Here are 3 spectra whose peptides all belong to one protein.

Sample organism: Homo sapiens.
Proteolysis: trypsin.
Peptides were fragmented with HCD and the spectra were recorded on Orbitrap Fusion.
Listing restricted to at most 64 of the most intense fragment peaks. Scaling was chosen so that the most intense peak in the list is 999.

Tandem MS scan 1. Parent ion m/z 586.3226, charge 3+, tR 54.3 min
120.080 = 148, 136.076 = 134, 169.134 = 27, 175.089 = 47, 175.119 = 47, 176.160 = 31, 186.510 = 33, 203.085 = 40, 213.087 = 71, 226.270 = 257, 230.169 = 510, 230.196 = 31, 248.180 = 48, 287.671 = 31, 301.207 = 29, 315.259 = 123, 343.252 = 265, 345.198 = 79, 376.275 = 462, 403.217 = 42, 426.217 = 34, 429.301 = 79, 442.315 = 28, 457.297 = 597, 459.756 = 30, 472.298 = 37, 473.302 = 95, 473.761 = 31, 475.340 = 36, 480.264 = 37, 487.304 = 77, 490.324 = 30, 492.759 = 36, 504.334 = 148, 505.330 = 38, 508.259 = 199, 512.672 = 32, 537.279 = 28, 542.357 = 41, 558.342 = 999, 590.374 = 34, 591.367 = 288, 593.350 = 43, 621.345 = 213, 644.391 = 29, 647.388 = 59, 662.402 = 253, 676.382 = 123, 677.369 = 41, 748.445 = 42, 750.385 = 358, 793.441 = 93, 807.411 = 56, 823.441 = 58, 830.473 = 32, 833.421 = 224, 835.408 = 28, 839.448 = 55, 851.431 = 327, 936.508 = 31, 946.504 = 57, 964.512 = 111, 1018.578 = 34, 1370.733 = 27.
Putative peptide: [TMT6plex]-DYLETLMASQK[TMT6plex]
Assignment confidence: 99%
Interpreted peaks:
- y1 +K[TMT6plex], 376.275
- y2 +Q, 504.334
- y3 +S, 591.367
- y4 +A, 662.402
- y5 +M, 793.441
- b1 +[TMT6plex]-D, 345.198
- b2 +Y, 508.259
- b3 +L, 621.345
- b4 +E, 750.385
- b5 +T, 851.431
- b6 +L, 964.512
- y2-NH3, 487.304
- y3-NH3(2+), 287.671
- y4-H2O, 644.391
- b5-H2O, 833.421
- b6-H2O, 946.504
- a2, 480.264
- a3, 593.350
- a5, 823.441
- internal MA-CO, 175.089
- internal MA, 203.085
- imm. Y, 136.076
- intact tag, 230.169

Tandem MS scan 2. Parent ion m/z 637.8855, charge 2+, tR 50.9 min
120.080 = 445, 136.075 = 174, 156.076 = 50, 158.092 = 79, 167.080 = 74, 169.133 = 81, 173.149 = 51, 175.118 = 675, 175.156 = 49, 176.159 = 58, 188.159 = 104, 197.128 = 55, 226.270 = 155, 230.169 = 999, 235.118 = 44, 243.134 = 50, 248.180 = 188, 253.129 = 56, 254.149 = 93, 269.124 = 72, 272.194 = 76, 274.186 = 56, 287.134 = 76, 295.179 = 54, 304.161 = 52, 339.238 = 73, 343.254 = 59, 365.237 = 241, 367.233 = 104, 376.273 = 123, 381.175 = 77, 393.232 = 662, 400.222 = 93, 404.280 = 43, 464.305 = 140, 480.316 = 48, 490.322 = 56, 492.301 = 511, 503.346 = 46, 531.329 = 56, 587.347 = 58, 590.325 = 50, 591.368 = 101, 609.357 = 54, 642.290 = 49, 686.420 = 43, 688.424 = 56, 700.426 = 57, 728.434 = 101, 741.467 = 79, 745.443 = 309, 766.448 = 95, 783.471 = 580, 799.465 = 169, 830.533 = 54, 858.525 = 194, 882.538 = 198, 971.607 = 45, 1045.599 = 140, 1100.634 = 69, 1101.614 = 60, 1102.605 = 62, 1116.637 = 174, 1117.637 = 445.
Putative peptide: [TMT6plex]-YVPVGLLER
Assignment confidence: 99%
Interpreted peaks:
- y1 +R, 175.118
- y2 +E, 304.161
- y5 +GLL, 587.347
- y6 +V, 686.420
- y7 +P, 783.471
- y8 +V, 882.538
- b1 +[TMT6plex]-Y, 393.232
- b2 +V, 492.301
- b4 +PV, 688.424
- b5 +G, 745.443
- b6 +L, 858.525
- b7 +L, 971.607
- y1-NH3, 158.092
- y2-NH3, 287.134
- y3-NH3, 400.222
- y7-NH3, 766.448
- a1, 365.237
- a2, 464.305
- a6, 830.533
- internal VP-CO, 169.133
- internal VP, 197.128
- internal LE, 243.134
- internal PVG, 254.149
- internal PVGL, 367.233
- internal PVGLL, 480.316
- internal PVGLLE, 609.357
- imm. Y, 136.075
- intact tag, 230.169

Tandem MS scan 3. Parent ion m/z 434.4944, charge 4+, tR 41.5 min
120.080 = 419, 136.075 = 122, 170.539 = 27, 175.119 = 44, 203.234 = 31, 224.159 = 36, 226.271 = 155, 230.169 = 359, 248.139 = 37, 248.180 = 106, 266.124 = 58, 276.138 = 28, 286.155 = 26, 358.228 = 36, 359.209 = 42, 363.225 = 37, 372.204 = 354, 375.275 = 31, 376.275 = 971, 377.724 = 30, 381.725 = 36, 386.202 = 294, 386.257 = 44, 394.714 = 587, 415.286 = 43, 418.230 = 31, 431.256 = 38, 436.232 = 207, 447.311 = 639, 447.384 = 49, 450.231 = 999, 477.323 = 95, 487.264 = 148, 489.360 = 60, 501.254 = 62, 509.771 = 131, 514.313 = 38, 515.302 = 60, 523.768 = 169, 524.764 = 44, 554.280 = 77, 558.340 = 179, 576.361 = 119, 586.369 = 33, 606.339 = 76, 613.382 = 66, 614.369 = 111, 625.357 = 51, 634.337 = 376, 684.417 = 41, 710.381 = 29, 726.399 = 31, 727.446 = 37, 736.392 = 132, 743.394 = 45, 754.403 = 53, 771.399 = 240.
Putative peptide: [TMT6plex]-EQFHQFLEAK[TMT6plex]
Assignment confidence: 99%
Interpreted peaks:
- y1 +K[TMT6plex], 376.275
- y2 +A, 447.311
- y2(2+), 224.159
- b1 +[TMT6plex]-E, 359.209
- b2 +Q, 487.264
- b3 +F, 634.337
- b4 +H, 771.399
- b4(2+), 386.202
- b5(2+) +Q, 450.231
- b6(2+) +F, 523.768
- y3-H2O, 558.340
- a3, 606.339
- internal HQ, 266.124
- imm. F, 120.080
- intact tag, 230.169

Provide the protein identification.
tRNA-dihydrouridine(47) synthase [NAD(P)(+)]-like (DUS3L, Q96G46).

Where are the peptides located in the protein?
EQFHQFLEAK (39-48), YVPVGLLER (585-593), DYLETLMASQK (609-619).

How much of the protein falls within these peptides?
The sequence coverage is 30 of 650 residues, equal to 5%.